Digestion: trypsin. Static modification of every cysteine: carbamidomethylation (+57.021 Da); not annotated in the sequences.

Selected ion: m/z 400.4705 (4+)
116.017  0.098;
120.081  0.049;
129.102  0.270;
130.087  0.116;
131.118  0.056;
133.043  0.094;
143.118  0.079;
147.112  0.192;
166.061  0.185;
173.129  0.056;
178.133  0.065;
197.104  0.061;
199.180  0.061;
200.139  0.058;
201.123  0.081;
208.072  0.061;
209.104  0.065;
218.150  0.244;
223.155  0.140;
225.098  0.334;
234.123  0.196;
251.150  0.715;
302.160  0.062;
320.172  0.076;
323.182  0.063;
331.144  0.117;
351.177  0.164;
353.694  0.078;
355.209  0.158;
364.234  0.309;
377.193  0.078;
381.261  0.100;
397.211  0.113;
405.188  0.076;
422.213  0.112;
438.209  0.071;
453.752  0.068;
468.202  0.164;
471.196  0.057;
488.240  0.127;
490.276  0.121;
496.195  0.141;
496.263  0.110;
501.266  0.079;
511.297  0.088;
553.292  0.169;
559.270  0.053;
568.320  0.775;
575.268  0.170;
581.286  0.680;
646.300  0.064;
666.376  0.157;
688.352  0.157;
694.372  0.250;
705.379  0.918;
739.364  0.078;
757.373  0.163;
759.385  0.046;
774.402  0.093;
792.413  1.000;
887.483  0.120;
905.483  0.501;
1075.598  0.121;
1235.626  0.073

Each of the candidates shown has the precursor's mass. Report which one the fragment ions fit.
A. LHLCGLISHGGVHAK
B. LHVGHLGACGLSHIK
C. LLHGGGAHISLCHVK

LHLCGLISHGGVHAK, listed as A.

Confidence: 0.99
Fragment assignments:
- 129.102: y1-H2O
- 130.087: y1-NH3
- 133.043: Imm-C(cam)
- 147.112: y1
- 197.104: int SH-CO
- 200.139: y2-H2O
- 201.123: y2-NH3
- 209.104: int HA
- 218.150: y2
- 223.155: a2
- 225.098: int SH
- 251.150: b2
- 331.144: int LCG
- 351.177: int HGGV
- 355.209: y3
- 364.234: b3
- 468.202: int HLCG
- 511.297: y5
- 553.292: a5
- 568.320: y6
- 581.286: b5
- 666.376: a6
- 688.352: y7-NH3
- 694.372: b6
- 705.379: y7
- 774.402: y8-H2O
- 792.413: y8
- 887.483: y9-H2O
- 1075.598: y11
- 1235.626: y12